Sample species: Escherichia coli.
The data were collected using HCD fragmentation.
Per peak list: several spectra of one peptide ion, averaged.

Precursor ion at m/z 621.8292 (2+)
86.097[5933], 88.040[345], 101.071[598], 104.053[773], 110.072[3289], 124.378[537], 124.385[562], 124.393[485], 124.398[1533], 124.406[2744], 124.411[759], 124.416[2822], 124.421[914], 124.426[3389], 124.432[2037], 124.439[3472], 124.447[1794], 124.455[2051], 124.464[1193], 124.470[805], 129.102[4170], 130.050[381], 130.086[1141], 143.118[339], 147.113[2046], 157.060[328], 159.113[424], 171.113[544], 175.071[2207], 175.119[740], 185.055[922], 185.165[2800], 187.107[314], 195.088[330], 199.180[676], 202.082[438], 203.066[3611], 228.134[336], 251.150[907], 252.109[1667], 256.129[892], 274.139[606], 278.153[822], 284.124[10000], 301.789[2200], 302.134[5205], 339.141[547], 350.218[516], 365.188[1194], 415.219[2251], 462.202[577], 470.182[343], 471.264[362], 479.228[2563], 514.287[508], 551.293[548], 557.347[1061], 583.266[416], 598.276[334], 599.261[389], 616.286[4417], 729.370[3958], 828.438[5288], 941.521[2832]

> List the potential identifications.
- DSVIVIHNSMK	99%

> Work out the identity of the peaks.
86.097 -> immonium L/I; 88.040 -> a1; 104.053 -> immonium M; 110.072 -> immonium H; 129.102 -> y1-H2O; 130.086 -> y1-NH3; 147.113 -> y1; 159.113 -> int(SV-CO); 175.071 -> a2; 185.055 -> b2-H2O; 187.107 -> int(SV); 202.082 -> int(NS); 203.066 -> b2; 251.150 -> int(IH); 252.109 -> int(HN); 274.139 -> a3; 278.153 -> y2; 284.124 -> b3-H2O; 302.134 -> b3; 339.141 -> int(HNS); 350.218 -> int(VIH); 365.188 -> y3; 415.219 -> b4; 462.202 -> y4-NH3; 470.182 -> int(HNSM); 471.264 -> y8(2+); 479.228 -> y4; 514.287 -> b5; 598.276 -> y5-H2O; 599.261 -> y5-NH3; 616.286 -> y5; 729.370 -> y6; 828.438 -> y7; 941.521 -> y8

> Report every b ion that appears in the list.
b2, b3, b4 and b5.

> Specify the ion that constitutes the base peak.
The peak at m/z 284.124 comes from b3-H2O, that is, the first 3 residues (DSV), charge 1+ after loss of water.

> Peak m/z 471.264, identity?
At m/z 471.264 the ion is y8(2+), which denotes the last 8 residues (IVIHNSMK), charge 2+.